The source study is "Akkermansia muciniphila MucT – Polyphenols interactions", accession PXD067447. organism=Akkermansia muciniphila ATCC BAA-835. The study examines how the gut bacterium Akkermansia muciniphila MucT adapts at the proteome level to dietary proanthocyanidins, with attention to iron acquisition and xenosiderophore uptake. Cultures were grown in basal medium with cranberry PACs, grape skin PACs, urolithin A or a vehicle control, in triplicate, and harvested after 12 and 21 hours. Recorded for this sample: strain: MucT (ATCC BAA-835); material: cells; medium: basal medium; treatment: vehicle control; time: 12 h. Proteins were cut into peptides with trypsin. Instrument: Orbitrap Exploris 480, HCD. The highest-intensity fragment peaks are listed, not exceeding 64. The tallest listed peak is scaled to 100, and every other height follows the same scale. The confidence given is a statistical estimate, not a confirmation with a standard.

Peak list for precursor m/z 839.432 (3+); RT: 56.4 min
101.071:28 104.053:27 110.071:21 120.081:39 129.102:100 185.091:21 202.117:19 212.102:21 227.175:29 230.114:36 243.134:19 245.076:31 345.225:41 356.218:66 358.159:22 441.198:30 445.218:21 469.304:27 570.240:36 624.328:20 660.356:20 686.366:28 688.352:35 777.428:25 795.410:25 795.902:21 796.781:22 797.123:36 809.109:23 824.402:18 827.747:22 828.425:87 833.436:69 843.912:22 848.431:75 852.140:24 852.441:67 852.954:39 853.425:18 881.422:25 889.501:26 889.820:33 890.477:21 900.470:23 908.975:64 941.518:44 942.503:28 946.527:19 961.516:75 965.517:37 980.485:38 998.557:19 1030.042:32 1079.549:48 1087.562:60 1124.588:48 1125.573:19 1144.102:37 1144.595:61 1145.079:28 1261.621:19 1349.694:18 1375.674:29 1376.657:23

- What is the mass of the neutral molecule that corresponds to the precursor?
  By the relation M = (m/z − 1.00728) × 3, M is 2515.274 Da.

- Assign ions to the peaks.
  848.431 -> y8 | 961.516 -> y9 | 833.436 -> parent-18(3+) | 852.441 -> y15(2+) | 356.218 -> int(ELL) | 908.975 -> y16(2+) | 1144.595 -> y20(2+) M+1 | 1087.562 -> y19(2+) | 1124.588 -> y10 | 345.225 -> y3 | 1144.102 -> y20(2+) | 965.517 -> y17(2+) | 230.114 -> b2 | 570.240 -> b5-17 | 688.352 -> y12(2+) | 1030.042 -> y18(2+) | 245.076 -> int(DE) | 441.198 -> b4-17 | 1375.674 -> y12 | 227.175 -> int(LL) | 101.071 -> a1 | 104.053 -> immonium M | 795.410 -> y14(2+) | 900.470 -> y16-17(2+) | 843.912 -> y15-17(2+) | 358.159 -> int(IDE) | 110.071 -> immonium H | 212.102 -> b2-18 | 660.356 -> y6 | 202.117 -> a2 | 243.134 -> int(EL) | 1261.621 -> y11

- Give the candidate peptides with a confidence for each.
  QTIDELLNTINHYLGMSIDLGR 0.99

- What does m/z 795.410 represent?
  The signal at m/z 795.410 is annotated y14(2+): the last 14 residues (TINHYLGMSIDLGR), charge 2+.

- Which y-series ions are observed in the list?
  y3, y6, y8, y9, y10, y11, y12, y14, y15, y16, y17, y18, y19 and y20.